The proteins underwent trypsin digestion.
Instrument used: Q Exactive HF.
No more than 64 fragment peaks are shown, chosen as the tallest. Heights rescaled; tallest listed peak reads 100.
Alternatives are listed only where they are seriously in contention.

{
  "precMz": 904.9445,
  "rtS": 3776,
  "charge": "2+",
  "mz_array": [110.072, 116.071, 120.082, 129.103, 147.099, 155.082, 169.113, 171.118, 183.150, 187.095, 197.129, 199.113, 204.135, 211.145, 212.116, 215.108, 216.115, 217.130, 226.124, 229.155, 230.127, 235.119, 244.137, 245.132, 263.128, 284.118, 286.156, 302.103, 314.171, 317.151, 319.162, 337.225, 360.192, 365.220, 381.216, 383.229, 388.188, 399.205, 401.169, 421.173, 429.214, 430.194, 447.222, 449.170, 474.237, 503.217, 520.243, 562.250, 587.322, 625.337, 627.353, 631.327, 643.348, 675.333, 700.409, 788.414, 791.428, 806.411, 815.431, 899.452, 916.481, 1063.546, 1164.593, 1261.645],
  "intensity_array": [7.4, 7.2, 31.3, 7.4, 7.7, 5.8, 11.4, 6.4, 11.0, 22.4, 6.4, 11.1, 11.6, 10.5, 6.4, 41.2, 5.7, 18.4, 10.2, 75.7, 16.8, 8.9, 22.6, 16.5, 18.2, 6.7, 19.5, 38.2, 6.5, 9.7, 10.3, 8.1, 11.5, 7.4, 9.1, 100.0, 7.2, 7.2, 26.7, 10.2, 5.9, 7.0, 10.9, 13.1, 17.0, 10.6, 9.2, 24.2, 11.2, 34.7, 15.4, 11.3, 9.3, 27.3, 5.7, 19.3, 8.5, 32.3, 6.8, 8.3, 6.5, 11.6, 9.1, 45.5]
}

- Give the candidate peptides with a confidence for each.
  VDADFPTFQILDQDGK, 0.99

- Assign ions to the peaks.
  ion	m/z
immonium F	120.082
y1-18	129.103
y2	204.135
y3	319.162
b4	401.169
y4-18	429.214
y4-17	430.194
y4	447.222
int. DADF	449.170
int. PTFQ	474.237
y5	562.250
int. PTFQI	587.322
y11^2+	631.327
y6	675.333
int. PTFQIL	700.409
y7	788.414
y8-17	899.452
y8	916.481
y9	1063.546
y10	1164.593
y11	1261.645